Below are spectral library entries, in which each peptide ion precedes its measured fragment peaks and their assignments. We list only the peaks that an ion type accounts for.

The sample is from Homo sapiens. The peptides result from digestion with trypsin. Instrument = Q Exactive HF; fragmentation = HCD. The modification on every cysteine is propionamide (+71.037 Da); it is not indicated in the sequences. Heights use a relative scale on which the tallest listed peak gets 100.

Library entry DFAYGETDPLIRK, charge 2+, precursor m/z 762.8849
70.066 100 immonium P
74.061 9 immonium T
84.045 16 immonium E-H2O
84.081 36 immonium K-NH3
86.097 96 immonium L/I
102.055 13 immonium E
120.081 36 immonium F
129.102 38 y1-H2O
130.086 8 y1-NH3
136.076 29 immonium Y
147.113 14 y1
187.072 4 GE internal
211.144 5 PL internal
219.113 5 FA internal
221.091 5 YG internal
235.107 96 a2
263.102 88 b2
303.213 7 y2
332.124 8 YGE-H2O internal
334.139 36 b3
350.135 6 YGE internal
626.434 39 y5
1028.576 4 y9
P(correct): 99%